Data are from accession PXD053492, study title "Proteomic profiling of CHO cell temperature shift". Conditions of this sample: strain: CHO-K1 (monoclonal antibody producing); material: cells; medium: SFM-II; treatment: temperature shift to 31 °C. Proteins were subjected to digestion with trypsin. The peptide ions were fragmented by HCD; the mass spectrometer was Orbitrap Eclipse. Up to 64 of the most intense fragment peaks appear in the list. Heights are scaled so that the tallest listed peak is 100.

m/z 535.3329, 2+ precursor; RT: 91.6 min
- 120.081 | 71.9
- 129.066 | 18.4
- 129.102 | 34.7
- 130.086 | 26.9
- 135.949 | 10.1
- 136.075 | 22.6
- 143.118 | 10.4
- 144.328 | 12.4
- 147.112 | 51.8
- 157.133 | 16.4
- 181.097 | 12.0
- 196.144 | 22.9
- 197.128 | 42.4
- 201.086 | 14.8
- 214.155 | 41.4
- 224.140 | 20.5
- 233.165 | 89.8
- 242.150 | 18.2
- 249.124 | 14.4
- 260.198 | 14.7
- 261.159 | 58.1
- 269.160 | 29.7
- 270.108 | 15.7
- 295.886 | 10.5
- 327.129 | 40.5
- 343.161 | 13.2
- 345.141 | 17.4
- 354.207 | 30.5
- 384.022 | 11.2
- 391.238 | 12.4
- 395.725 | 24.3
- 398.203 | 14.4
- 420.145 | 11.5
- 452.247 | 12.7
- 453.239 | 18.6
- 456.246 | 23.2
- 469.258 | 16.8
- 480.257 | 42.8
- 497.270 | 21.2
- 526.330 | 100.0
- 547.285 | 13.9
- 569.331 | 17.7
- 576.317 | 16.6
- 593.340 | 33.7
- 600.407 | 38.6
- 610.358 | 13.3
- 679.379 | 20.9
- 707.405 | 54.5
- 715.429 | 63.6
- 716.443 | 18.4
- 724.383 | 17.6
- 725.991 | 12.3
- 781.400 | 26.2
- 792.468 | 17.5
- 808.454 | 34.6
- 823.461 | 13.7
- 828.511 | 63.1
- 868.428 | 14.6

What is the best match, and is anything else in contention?
- QLLDVQLLK | secure

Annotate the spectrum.
parent-H2O++: 526.330
y6: 715.429
y7: 828.511
y1: 147.112
a2: 214.155
y5: 600.407
y1-H2O: 129.102
y1-NH3: 130.086
int. LDVQ: 456.246
b6-H2O: 679.379
b2-H2O: 224.140
b4-NH3: 453.239
b2: 242.150
b5: 569.331
b7-H2O: 792.468
y2: 260.198
int. DVQ: 343.161
b4-H2O: 452.247

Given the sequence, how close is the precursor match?
The expected m/z is 535.3344, making the error -2.8 ppm.

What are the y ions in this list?
y1, y2, y5, y6 and y7.